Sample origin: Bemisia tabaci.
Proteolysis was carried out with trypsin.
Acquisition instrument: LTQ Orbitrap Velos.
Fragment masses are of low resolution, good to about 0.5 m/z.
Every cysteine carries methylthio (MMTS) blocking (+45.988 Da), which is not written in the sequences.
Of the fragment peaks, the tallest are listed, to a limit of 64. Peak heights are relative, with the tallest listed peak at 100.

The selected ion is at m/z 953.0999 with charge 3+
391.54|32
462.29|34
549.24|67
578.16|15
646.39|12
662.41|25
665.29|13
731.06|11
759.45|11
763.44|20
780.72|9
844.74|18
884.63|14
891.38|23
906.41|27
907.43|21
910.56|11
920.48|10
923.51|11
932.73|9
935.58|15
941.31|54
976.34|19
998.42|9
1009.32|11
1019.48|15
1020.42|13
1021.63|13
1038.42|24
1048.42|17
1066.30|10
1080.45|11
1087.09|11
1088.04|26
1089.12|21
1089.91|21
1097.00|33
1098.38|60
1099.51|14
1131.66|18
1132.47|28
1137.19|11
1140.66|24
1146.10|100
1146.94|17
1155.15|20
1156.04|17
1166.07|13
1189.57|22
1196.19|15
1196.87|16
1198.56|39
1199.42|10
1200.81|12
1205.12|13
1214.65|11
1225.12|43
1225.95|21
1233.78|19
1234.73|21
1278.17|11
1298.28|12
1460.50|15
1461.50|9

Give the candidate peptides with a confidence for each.
TSMEESPDVAQDAVVEMFQTLSASER (confidence 0.99)

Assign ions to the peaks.
391.54: y3, 462.29: y4, 549.24: y5, 662.41: y6, 763.44: y7, 891.38: y8, 1038.42: y9, 906.41: y16++, 941.31: y17++, 1097.00: y20++, 1140.66: y21++, 1205.12: y22++, 578.16: b5, 665.29: b6, 976.34: b9, 1460.50: b14, 731.06: b14++, 780.72: b15++, 910.56: b17++, 1098.38: b20++, 1155.15: b21++, 1198.56: b22++, 1146.10: b21-H2O++, 1189.57: b22-H2O++, 1225.12: b23-H2O++, 1019.48: a10, 1048.42: y19++ or b19++, 1461.50: b14 isotope